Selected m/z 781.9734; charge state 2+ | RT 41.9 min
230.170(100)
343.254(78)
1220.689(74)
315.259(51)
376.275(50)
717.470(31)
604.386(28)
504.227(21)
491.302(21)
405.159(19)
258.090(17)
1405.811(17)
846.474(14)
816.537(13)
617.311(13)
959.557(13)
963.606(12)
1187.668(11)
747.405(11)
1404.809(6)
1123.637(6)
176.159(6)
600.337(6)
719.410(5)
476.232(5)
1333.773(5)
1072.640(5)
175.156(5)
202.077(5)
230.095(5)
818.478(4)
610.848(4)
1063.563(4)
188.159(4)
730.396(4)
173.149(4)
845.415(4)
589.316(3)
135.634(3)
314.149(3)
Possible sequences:
#1 (+229.16)-LPC(+57.02)FVIIDK(+229.16) 99%
Monoisotopic mass: 1561.9308 Da
Precursor mass error: +0.9 ppm
Share of listed intensity explained: 89%
Protein: TlpA family protein disulfide reductase (EU348_02095, A0A411DI17)
Protein positions: 441-449
Interpreted peaks:
230.170: whole tag
343.254: b1
1220.689: y8
315.259: a1
376.275: y1
717.470: y4
604.386: y3
504.227: int PC(+57.02)FV
491.302: y2
405.159: int PC(+57.02)F
258.090: int PC(+57.02)
846.474: b5
816.537: y5
617.311: int PC(+57.02)FVI
959.557: b6
963.606: y6
1187.668: b8
747.405: b4
1123.637: y7
600.337: b3
719.410: a4
1072.640: b7
230.095: int PC(+57.02)-CO
818.478: a5
610.848: y8++
730.396: int PC(+57.02)FVII

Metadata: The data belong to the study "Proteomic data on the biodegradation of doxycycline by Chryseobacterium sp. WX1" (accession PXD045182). The sample analysed here came from Chryseobacterium sp. P567. Sample details: strain: WX1; material: cells; time: 24 h; medium: doxycycline degradation medium. Peptides were generated by digestion with trypsin. MS/MS on Orbitrap Exploris 480, fragmentation by HCD.